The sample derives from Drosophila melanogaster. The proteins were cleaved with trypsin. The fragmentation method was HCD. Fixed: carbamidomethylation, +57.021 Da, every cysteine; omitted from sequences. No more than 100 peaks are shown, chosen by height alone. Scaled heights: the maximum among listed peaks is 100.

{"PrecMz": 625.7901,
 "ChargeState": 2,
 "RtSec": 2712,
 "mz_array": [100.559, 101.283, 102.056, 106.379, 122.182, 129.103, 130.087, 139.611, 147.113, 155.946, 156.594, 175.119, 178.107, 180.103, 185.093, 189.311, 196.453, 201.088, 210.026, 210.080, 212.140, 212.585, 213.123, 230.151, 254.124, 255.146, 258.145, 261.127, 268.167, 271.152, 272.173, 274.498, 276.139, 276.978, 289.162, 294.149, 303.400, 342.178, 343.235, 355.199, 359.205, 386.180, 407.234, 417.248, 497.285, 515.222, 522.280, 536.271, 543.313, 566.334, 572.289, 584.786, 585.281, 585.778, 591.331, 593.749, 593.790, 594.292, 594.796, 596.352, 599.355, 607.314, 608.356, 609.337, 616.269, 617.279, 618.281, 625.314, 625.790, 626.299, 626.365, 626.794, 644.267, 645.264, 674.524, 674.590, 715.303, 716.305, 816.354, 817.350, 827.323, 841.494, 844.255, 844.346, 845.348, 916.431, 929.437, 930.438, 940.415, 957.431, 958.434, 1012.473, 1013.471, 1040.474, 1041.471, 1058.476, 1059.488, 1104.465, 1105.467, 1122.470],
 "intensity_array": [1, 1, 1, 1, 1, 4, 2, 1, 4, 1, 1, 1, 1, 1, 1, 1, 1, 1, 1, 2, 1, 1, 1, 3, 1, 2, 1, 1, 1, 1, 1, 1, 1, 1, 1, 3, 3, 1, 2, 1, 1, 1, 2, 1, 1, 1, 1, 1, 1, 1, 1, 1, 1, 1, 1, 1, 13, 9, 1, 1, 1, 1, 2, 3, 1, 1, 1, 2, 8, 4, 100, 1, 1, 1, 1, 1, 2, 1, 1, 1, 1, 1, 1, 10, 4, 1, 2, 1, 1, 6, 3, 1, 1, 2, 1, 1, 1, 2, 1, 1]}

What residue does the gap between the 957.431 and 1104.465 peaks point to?
Between the peaks lies a gap of 147.034, matching methionine (M) with oxidation, for which the residue mass is 147.035.

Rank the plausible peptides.
NRDEEAELM[Oxidation]K (prob. 99%)

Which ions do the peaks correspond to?
| m/z | ion |
|---|---|
| 147.11 | y1+ |
| 294.15 | y2+ |
| 407.23 | y3+ |
| 536.27 | y4+ |
| 607.31 | y5+ |
| 271.15 | b2+ |
| 386.18 | b3+ |
| 515.22 | b4+ |
| 644.27 | b5+ |
| 715.30 | b6+ |
| 844.35 | b7+ |
| 957.43 | b8+ |
| 1104.47 | b9+ |
| 129.10 | y1-H2O+ |
| 130.09 | y1-NH3+ |
| 230.15 | y2-CH4SO+ |
| 276.14 | y2-H2O+ |
| 343.24 | y3-CH4SO+ |
| 543.31 | y5-CH4SO+ |
| 916.43 | y8-CH4SO+ |
| 254.12 | b2-NH3+ |
| 827.32 | b7-NH3+ |
| 1040.47 | b9-CH4SO+ |
| 616.27 | a5+ |
| 816.35 | a7+ |
| 929.44 | a8+ |
| 593.79 | prec-CH4SO++ |
| 617.28 | prec-NH3++ |
| 625.79 | prec++ |
| 102.06 | immonium E |
| 594.29 | prec-CH4SO++ 13C |
| 594.80 | prec-CH4SO++ 13C2 |
| 645.26 | b5+ 13C |
| 716.31 | b6+ 13C |
| 817.35 | a7+ 13C |
| 845.35 | b7+ 13C |
| 930.44 | a8+ 13C |
| 958.43 | b8+ 13C |
| 1041.47 | b9-CH4SO+ 13C |
| 1105.47 | b9+ 13C |

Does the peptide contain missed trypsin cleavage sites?
The peptide has 1, after R2.

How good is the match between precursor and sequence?
A theoretical m/z of 625.7877 puts the error at +3.8 ppm.